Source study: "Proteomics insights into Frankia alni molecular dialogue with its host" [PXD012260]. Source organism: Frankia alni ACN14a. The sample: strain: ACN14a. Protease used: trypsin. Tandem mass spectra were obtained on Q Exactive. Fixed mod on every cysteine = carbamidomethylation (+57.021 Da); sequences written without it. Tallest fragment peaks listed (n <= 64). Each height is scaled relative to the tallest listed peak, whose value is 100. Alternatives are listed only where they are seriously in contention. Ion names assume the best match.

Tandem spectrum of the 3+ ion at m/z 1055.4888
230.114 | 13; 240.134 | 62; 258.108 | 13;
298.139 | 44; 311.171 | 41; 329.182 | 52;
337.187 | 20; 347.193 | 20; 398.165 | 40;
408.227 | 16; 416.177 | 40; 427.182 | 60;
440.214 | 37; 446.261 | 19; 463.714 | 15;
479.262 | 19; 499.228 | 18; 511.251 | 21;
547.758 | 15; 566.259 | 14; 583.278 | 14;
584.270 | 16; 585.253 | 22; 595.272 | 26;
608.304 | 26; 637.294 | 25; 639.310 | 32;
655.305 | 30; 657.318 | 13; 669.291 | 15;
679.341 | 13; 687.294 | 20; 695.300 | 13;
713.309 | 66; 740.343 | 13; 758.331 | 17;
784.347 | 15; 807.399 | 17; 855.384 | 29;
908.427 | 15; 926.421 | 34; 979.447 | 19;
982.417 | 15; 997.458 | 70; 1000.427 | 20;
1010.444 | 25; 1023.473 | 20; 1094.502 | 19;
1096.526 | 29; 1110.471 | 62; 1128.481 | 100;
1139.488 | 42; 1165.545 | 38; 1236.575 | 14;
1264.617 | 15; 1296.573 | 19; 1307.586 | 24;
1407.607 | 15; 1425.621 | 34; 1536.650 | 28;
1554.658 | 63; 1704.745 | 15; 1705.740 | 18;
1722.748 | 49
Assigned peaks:
b12 1128.481
b16 1554.658
int(APA) 240.134
b12-H2O 1110.471
int(PAEE) 427.182
y4-H2O 329.182
b18 1722.748
int(PAE) 298.139
int(APAA) 311.171
b5-H2O 398.165
b5 416.177
int(PAAAE) 440.214
b15 1425.621
b8 655.305
b16-H2O 1536.650
int(PAEEPA) 595.272
b8-H2O 637.294
int(PAASEE) 585.253
int(PAAAEA) 511.251
int(PAPA) 337.187
y4 347.193
b11 1000.427
int(PAPAAA) 479.262
b14 1296.573
y5 446.261
b18-H2O iso1 1705.740
b7 584.270
int(PAPAA) 408.227
b11-H2O 982.417
b18-H2O 1704.745
b15-H2O 1407.607
b7-H2O 566.259
int(DAA) 258.108
int(GTA) 230.114
Assignment: GEGTAPAASEEQPAEEPAPAAAEAQTDAAVGTAV
Est. probability: 90%
Modifications: none; Monoisotopic mass: 3163.4429 Da; Intensity explained: 60%; Bonds covered: 11 of 33; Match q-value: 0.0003; From protein: Small ribosomal subunit protein uS2 (rpsB, Q0RDQ4); Position in protein: 258-291; Species: Frankia alni; Residues whose order the peaks leave open: G1-A5, P6-A7, S9-E11, P13-A14, P17-A18, P19-A29, G31-V34